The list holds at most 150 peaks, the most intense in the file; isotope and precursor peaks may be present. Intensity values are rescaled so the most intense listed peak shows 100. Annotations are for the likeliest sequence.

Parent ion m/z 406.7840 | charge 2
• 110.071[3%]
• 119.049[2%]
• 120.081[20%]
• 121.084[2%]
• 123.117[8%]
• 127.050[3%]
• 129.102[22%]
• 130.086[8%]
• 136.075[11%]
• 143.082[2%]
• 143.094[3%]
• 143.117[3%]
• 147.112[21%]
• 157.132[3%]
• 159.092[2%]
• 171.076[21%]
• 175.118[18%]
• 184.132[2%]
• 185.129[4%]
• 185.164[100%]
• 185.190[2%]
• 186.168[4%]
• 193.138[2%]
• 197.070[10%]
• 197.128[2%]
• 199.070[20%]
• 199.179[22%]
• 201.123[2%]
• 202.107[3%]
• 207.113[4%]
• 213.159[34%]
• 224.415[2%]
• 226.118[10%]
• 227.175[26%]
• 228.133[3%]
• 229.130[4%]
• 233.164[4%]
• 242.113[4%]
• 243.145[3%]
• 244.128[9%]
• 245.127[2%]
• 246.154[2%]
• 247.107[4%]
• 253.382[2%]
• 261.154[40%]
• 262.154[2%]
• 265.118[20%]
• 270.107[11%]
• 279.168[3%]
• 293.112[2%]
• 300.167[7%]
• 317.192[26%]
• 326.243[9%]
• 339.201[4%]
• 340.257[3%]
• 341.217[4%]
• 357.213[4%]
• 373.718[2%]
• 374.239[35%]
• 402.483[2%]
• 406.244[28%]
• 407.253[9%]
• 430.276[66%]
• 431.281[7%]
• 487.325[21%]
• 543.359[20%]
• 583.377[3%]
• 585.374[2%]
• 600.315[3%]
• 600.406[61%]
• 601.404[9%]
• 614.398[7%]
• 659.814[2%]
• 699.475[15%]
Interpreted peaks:
| m/z | ion |
|---|---|
| 147.112 | y1 |
| 261.154 | y2 |
| 374.239 | y3 |
| 487.325 | y4 |
| 600.406 | y5 |
| 699.475 | y6 |
| 213.159 | b2 |
| 326.243 | b3 |
| 129.102 | y1-H2O |
| 130.086 | y1-NH3 |
| 243.145 | y2-H2O |
| 244.128 | y2-NH3 |
| 357.213 | y3-NH3 |
| 583.377 | y5-NH3 |
| 185.164 | a2 |
| 199.179 | LI-CO internal |
| 227.175 | LI internal |
| 228.133 | LN internal |
| 340.257 | LIL internal |
| 341.217 | ILN internal |
| 186.168 | a2 M+1 |
| 601.404 | y5 M+1 |
Possible sequences:
1) IVLILNK (firm, 99%)
Calculated monoisotopic mass: 811.5531 Da
Backbone bonds with an ion: 6 of 6
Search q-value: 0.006
Protein: Guanine nucleotide-binding protein-like 3 homolog (gnl3, Q54KS4)
Protein positions: 178-184
Organism: Dictyostelium discoideum
Residues whose order the peaks leave open: none

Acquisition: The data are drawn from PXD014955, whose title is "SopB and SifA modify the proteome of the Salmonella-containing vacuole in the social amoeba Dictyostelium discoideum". The study covers Dictyostelium discoideum and Salmonella enterica subsp. enterica serovar Typhimurium str. 14028S. Peptides were generated by digestion with trypsin. How were the spectra acquired? On Q Exactive, using HCD.